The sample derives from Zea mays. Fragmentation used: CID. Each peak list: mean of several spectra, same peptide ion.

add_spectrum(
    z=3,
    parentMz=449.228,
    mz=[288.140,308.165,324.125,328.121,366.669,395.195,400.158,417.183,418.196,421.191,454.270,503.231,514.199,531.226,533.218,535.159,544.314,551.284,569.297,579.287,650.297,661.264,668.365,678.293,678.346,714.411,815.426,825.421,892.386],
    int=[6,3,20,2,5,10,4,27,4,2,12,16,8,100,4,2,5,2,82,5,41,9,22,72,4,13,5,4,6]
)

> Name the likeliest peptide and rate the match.
RMENFVDAHVK
Match confidence: 99%

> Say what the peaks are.
454.27,y4
569.30,y5
668.37,y6
815.43,y7
288.14,b2
417.18,b3
531.23,b4
678.29,b5
892.39,b7
551.28,y5-H2O
400.16,b3-NH3
514.20,b4-NH3
661.26,b5-NH3
503.23,a4
650.30,a5
308.17,int(AHV)
324.13,int(DAH)